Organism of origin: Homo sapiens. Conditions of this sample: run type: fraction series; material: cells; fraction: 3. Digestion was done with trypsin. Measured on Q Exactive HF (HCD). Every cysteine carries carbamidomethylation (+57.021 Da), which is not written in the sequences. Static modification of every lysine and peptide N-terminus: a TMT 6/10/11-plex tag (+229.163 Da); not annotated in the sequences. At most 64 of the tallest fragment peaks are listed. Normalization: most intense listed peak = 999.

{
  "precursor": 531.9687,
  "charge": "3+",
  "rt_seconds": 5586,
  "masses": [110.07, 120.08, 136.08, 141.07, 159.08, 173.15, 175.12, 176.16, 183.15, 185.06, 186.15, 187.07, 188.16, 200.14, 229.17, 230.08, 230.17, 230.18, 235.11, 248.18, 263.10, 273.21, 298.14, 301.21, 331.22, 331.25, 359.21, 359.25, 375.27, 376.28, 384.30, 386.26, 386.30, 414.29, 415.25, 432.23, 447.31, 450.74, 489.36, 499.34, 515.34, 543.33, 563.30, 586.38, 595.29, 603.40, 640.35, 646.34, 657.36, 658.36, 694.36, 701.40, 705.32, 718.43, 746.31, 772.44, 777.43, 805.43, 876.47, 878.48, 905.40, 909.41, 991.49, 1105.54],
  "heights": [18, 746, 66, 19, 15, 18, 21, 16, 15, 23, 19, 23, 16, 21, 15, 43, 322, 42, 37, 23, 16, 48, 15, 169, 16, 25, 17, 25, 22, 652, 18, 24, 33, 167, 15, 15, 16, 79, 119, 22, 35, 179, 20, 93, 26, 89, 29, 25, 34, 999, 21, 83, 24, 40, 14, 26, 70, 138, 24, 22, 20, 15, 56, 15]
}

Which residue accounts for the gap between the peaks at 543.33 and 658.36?
A difference of 115.03 is observed; it matches aspartate (D), residue mass 115.03.

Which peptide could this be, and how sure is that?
{"ALEDFADNIK": 0.99}

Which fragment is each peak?
ion	m/z
imm(F)	120.08
int. AD-CO	159.08
int. AD	187.07
int. DN	230.08
tag ion	230.17
int. DF-CO	235.11
int. DF	263.10
a1	273.21
b1	301.21
y1-NH3	359.25
y1	376.28
a2	386.30
b2	414.29
y2	489.36
a3	515.34
b3	543.33
y3-NH3	586.38
y3	603.40
b4-H2O	640.35
b4	658.36
y4-NH3	701.40
y4	718.43
y5-NH3	772.44
a5	777.43
b5	805.43
b6	876.47
b7	991.49
b8	1105.54

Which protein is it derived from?
Exocyst complex component 7 (EXOC7, Q9UPT5), residues 475 to 484.

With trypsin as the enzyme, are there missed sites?
None were missed.

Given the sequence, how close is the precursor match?
The calculated m/z is 531.9678, so the error is +1.7 ppm.